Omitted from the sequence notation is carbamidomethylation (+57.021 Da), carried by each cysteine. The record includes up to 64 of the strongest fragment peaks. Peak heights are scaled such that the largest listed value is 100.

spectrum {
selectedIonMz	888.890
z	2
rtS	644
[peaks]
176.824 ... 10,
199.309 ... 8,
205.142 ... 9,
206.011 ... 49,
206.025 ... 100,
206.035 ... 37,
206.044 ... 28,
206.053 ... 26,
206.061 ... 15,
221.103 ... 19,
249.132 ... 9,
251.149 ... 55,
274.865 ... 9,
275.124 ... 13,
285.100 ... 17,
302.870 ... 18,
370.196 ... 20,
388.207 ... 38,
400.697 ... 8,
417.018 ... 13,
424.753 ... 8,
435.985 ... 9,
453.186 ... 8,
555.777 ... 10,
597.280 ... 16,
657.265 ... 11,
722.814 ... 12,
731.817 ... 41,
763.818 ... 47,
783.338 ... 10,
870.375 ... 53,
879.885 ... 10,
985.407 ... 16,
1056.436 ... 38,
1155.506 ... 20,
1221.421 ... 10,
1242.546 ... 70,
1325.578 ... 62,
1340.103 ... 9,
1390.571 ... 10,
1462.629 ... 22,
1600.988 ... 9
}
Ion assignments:
251.15: b2
275.12: HH internal
285.10: HM[+15.9949] internal
370.20: b3-18
388.21: b3
597.28: y4
731.82: y13-64^2
763.82: y13^2
783.34: y6
870.38: y7
879.89: parent-18^2
985.41: y8
1056.44: y9
1155.51: y10
1242.55: y11
1325.58: y12-64
1462.63: y13-64
Top candidate: LHHM[+15.9949]SVADSGEYVCR (confidence 99%)
PTMs: oxidation on M4; Monoisotopic mass: 1775.7719 Da; Share of listed intensity explained: 55%; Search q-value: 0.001; From protein: Basement membrane-specific heparan sulfate proteoglycan core protein (Hspg2, Q05793); Position in protein: 2008-2022; Species: Mus musculus

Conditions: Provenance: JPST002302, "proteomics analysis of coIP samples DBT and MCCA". Source species: Mus musculus. Experimental condition: genotype: wild type; treatment: anti-DBT antibody pull-down. The proteins underwent trypsin digestion. The instrument in this experiment was Q Exactive; ions were fragmented by HCD.